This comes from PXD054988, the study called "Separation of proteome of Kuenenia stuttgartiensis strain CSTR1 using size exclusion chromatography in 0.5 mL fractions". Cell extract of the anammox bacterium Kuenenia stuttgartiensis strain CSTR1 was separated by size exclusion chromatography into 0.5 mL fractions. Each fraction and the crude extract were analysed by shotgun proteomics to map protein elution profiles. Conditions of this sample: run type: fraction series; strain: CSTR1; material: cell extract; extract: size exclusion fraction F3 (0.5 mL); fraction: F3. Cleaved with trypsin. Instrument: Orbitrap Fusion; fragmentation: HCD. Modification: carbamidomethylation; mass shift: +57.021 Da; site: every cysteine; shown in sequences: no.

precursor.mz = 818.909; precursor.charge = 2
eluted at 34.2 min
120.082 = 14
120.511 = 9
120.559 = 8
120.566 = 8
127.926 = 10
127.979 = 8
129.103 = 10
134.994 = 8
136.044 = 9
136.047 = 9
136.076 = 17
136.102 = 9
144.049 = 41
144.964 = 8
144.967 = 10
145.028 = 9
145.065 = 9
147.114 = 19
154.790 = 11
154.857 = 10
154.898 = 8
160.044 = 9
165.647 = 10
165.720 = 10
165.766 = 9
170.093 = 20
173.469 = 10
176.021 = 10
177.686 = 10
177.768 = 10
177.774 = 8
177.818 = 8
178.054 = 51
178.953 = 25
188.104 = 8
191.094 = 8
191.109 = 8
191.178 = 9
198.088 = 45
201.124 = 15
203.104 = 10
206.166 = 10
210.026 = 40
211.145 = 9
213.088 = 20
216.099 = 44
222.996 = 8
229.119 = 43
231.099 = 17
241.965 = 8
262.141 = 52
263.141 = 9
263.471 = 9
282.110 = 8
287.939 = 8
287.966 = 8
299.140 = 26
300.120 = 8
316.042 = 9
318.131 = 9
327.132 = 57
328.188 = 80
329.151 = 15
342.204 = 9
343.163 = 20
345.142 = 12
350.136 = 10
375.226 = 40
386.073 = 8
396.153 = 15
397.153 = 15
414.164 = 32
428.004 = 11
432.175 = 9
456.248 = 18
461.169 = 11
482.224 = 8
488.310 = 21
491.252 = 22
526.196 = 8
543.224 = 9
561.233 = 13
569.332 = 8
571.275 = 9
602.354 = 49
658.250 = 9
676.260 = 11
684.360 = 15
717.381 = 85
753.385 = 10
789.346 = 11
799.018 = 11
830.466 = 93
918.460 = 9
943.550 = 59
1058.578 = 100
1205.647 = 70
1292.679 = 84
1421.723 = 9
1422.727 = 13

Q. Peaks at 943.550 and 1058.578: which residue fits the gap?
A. The observed gap, 115.028, agrees with the residue mass of aspartate (D), 115.027.

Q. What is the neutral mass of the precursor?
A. Neutral mass = 2 × (m/z − 1.00728) = 1635.803 Da.

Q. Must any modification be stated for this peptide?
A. No, none.

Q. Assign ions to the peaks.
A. y1+ +K (147.114), y2+ +D (262.141), y3+ +L (375.226), y4+ +L (488.310), y5+ +N (602.354), y6+ +D (717.381), y7+ +L (830.466), y8+ +L (943.550), y9+ +D (1058.578), y10+ +F (1205.647), y11+ +S (1292.679), y12+ +E (1421.723), b3+ +GGT (216.099), b4+ +E (345.142), b5+ +S (432.175), y1-H2O+ (129.103), b3-H2O+ (198.088), b4-H2O+ (327.132), b5-H2O+ (414.164), b6-H2O+ (561.233), b7-H2O+ (676.260), b8-H2O+ (789.346), a3+ (188.104), int(DL-CO) (201.124), int(TE-CO) (203.104), int(TE-H2O) (213.088), int(DL) (229.119), int(TE) (231.099), int(TES-H2O) (300.120), int(TES) (318.131), int(DLL) (342.204), int(LDN) (343.163), int(SFD) (350.136), int(LLDN) (456.248), immonium F (120.082), y12+ M+1 (1422.727)

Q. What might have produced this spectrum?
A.
1. GGTESFDLLDNLLDK (prob. 99%)